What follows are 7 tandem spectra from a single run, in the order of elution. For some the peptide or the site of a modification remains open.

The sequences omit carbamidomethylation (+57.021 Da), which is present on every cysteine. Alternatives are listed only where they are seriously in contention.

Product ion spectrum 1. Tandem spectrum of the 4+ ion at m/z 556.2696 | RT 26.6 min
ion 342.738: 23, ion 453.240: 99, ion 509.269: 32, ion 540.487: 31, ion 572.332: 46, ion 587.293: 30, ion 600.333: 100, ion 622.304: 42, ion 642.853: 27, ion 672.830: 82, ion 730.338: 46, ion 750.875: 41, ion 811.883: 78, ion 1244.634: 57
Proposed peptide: RAPAGFYDTADEDRPADQVK - about even
Assignments: 622.304 y11^2; 672.830 y12^2; 730.338 y13^2; 811.883 y14^2; 600.333 b6; 572.332 a6

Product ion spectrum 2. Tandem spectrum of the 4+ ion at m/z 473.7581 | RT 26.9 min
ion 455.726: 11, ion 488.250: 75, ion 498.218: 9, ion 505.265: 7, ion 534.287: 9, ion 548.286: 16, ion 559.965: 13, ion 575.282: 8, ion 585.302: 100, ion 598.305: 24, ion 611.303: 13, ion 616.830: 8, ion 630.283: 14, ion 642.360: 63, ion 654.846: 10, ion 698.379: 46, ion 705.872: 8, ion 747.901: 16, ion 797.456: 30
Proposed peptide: GKPVTTLTCHVLPPESR - highly likely
Assignments: 488.250 y4; 585.302 y5; 698.379 y6; 797.456 y7; 598.305 y10^2; 654.846 y11^2; 548.286 b10^2; 498.218 TCHV internal

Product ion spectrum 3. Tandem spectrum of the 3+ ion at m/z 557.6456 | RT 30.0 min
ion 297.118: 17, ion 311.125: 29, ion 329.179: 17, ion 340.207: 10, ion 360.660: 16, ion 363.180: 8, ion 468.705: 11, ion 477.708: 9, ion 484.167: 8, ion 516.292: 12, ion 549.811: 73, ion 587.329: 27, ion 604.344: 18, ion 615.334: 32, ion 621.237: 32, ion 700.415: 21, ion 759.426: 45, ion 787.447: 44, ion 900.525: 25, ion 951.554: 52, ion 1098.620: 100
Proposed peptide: LTNIMPGGKPISVTDK - highly likely
Assignments: 759.426 y7; 1098.620 y11; 549.811 y11^2; 615.334 y12^2; 329.179 b3

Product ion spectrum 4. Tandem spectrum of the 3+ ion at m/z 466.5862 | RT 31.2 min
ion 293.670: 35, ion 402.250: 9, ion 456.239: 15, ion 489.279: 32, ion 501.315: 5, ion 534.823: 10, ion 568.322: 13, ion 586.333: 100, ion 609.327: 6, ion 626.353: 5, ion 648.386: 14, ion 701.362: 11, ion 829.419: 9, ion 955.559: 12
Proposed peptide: VLENLGADPSNIR - almost certain
Assignments: 402.250 y3; 489.279 y4; 586.333 y5; 293.670 y5^2; 701.362 y6; 829.419 y8; 626.353 b6; 568.322 y5-18; 609.327 b6-17

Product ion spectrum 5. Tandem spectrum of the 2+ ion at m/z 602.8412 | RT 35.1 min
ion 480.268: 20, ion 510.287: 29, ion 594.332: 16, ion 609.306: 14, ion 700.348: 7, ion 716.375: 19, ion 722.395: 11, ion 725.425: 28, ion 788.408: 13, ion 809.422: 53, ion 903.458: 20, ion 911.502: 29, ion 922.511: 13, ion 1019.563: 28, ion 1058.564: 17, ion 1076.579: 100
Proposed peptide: KGPISIEWFK - almost certain
Assignments: 480.268 y3; 609.306 y4; 722.395 y5; 809.422 y6; 922.511 y7; 1019.563 y8; 510.287 y8^2; 1076.579 y9; 725.425 b7; 911.502 b8; 1058.564 b9; 594.332 precursor-17^2

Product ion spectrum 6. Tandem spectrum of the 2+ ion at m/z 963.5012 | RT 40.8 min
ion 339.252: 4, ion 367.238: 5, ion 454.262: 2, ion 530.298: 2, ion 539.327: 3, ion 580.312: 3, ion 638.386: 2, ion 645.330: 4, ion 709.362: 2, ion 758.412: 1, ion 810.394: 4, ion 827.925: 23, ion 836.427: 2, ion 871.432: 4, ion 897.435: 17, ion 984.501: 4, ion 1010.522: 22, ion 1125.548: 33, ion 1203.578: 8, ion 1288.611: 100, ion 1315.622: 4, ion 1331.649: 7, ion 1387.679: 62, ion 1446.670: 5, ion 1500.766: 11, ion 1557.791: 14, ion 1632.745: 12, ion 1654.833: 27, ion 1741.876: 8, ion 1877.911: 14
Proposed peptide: ALSPGLVYDISTEEYIR - almost certain
Assignments: 580.312 y4; 709.362 y5; 810.394 y6; 897.435 y7; 1010.522 y8; 1125.548 y9; 1288.611 y10; 1387.679 y11; 1500.766 y12; 1557.791 y13; 1654.833 y14; 827.925 y14^2; 1741.876 y15; 871.432 y15^2; 539.327 b6; 638.386 b7; 367.238 PGLV internal; 530.298 PGLVY internal; 645.330 PGLVYD internal

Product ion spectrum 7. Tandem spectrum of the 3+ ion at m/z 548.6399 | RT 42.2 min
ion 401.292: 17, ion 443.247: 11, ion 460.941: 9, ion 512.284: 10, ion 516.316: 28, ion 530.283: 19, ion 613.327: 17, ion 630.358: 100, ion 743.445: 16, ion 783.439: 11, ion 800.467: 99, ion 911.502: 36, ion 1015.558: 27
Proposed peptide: VTLESVSQGLNDLIR - almost certain
Assignments: 401.292 y3; 516.316 y4; 630.358 y5; 743.445 y6; 800.467 y7; 1015.558 y9; 443.247 b4; 530.283 b5; 613.327 y5-17; 783.439 y7-17; 911.502 y8-17

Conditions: Organism(s): Arabidopsis thaliana. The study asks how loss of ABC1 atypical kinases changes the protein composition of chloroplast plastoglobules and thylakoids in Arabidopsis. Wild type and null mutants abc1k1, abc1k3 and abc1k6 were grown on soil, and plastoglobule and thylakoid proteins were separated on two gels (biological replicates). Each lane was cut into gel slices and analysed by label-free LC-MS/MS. Digestion of the proteins employed trypsin. The measurements were made on Q Exactive.